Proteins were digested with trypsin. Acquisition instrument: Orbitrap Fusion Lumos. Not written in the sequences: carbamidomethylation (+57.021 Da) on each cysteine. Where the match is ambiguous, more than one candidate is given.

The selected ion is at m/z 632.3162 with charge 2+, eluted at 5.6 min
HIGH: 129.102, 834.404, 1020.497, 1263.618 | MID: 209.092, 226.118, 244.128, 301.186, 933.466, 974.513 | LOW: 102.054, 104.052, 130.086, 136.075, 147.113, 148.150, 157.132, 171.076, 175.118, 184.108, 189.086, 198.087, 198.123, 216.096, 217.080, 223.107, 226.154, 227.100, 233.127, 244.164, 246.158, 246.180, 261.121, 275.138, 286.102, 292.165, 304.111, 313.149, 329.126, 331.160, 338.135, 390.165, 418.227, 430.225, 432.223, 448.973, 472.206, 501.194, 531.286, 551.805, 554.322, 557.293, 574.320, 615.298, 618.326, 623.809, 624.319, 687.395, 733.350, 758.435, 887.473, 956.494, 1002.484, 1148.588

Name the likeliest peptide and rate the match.
DKSVTDSVMGPK
Match probability: 0.99

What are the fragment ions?
104.052,immonium M
129.102,y1-H2O
130.086,y1-NH3
147.113,y1
189.086,internal TD-CO
217.080,internal TD
226.118,b2-H2O
226.154,y2-H2O
227.100,b2-NH3
244.128,b2
244.164,y2
286.102,internal TDS-H2O
301.186,y3
304.111,internal TDS
313.149,b3-H2O
331.160,b3
430.225,b4
432.223,y4
618.326,y6
623.809,prec-NH3++
834.404,y8
933.466,y9
1002.484,y10-H2O
1020.497,y10
1148.588,y11
1263.618,prec

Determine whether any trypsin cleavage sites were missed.
1 (after K2).

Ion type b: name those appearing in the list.
b2, b3 and b4.

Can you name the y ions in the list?
y1, y2, y3, y4, y6, y8, y9, y10 and y11.

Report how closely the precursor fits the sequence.
Calculation gives m/z 632.3161, hence an error of +0.2 ppm.